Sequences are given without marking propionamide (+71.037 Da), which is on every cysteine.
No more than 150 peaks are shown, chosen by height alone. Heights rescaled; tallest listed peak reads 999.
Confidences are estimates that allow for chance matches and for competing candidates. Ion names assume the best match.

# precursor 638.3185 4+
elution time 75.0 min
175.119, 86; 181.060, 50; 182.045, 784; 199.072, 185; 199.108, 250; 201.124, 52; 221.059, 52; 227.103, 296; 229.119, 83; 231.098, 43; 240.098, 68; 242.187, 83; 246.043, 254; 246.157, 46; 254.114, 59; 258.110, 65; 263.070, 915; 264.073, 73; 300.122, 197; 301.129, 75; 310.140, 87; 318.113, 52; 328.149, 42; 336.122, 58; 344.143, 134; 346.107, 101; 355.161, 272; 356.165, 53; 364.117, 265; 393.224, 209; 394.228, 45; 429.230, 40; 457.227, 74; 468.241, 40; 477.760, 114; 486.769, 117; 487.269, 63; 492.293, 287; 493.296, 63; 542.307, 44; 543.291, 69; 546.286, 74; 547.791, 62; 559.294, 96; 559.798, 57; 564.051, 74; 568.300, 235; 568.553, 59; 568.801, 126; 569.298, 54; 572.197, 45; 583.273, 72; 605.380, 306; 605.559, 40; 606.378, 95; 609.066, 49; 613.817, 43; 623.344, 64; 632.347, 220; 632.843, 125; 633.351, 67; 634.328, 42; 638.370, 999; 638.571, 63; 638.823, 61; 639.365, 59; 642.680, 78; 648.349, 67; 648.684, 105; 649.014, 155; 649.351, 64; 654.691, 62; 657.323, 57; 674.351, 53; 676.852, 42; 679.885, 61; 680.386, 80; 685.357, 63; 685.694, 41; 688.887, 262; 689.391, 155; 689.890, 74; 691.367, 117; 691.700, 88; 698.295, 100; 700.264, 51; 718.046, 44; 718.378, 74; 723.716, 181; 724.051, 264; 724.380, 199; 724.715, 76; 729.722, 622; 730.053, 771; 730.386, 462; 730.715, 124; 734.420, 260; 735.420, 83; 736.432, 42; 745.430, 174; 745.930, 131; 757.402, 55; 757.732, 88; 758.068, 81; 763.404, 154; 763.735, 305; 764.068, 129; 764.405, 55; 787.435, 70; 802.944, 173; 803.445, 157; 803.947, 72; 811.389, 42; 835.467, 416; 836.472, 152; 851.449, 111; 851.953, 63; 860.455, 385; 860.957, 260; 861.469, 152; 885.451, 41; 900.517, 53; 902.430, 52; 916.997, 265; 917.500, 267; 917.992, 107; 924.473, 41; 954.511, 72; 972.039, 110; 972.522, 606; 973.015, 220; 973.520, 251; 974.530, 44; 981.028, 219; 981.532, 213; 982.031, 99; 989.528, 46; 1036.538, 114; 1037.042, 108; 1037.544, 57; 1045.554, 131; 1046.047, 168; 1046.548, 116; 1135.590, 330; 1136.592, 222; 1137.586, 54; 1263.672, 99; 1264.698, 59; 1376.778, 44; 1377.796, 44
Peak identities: 175.119 y1, 199.072 b2-CH4SO, 199.108 int TP, 201.124 int LD-CO, 227.103 int PE, 229.119 int LD, 231.098 int TE, 240.098 int EQ-H2O, 242.187 int LK, 246.157 y2, 258.110 int EQ, 263.070 b2, 264.073 b2 isotope, 300.122 b3-CH4SO, 301.129 int YH, 310.140 int TPE-H2O, 328.149 int TPE, 336.122 a3, 344.143 int LDD, 346.107 b3-H2O, 355.161 int PEQ, 356.165 int PEQ isotope, 364.117 b3, 393.224 y3, 394.228 y3 isotope, 457.227 int LDDI, 477.760 y8-H2O^2+, 486.769 y8^2+, 487.269 y8^2+ isotope, 492.293 y4, 493.296 y4 isotope, 542.307 int LKYH, 559.294 y9-H2O^2+, 559.798 y9-H2O^2+ isotope, 568.300 y9^2+, 568.801 y9^2+ isotope, 569.298 y9^2+ 2nd isotope, 572.197 b5-H2O, 583.273 int PEQLD, 605.380 y5, 606.378 y5 isotope, 623.344 y10-H2O^2+, 632.347 y10^2+, 632.843 y10^2+ isotope, 679.885 y11-H2O^2+, 680.386 y11-H2O^2+ isotope, 688.887 y11^2+, 689.391 y11^2+ isotope, 689.890 y11^2+ 2nd isotope, 698.295 int PEQLDD, 700.264 b6-H2O, 729.722 y18^3+, 730.053 y18^3+ isotope, 730.386 y18^3+ 2nd isotope, 730.715 y18^3+ 3rd isotope, 734.420 y6, 735.420 y6 isotope, 745.430 y12^2+, 745.930 y12^2+ isotope, 763.404 y19^3+, 763.735 y19^3+ isotope, 764.068 y19^3+ 2nd isotope, 764.405 y19^3+ 3rd isotope, 802.944 y13^2+, 803.445 y13^2+ isotope, 803.947 y13^2+ 2nd isotope, 835.467 y7, 836.472 y7 isotope, 851.449 y14-H2O^2+, 851.953 y14-H2O^2+ isotope, 860.455 y14^2+, 860.957 y14^2+ isotope, 916.997 y15^2+, 917.500 y15^2+ isotope, 954.511 y8-H2O, 972.522 y8, 973.520 y8 isotope, 974.530 y8 2nd isotope, 981.028 y16^2+, 981.532 y16^2+ isotope, 982.031 y16^2+ 2nd isotope, 1036.538 y17-H2O^2+, 1037.042 y17-H2O^2+ isotope, 1037.544 y17-H2O^2+ 2nd isotope, 1045.554 y17^2+, 1046.047 y17^2+ isotope, 1046.548 y17^2+ 2nd isotope, 1135.590 y9, 1136.592 y9 isotope, 1137.586 y9 2nd isotope, 1263.672 y10, 1376.778 y11
Sequence: DM(+15.99)TPEQLDDILKYHTEIVFAR (99%)
Molecular formula: C113H176N28O37S | Calculated monoisotopic mass: 2549.2472 Da | Precursor mass error: -0.9 ppm | Intensity explained: 71% | Neutral mass: 2549.245 Da

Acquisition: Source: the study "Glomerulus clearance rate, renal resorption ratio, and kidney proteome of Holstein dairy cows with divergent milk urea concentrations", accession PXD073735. Species of origin: Bos taurus. Sample conditions: strain: German Holstein; material: kidney cortex and medulla; medium: total mixed ration, 15% crude protein. For digestion, trypsin was used. Instrument used: Q Exactive HF.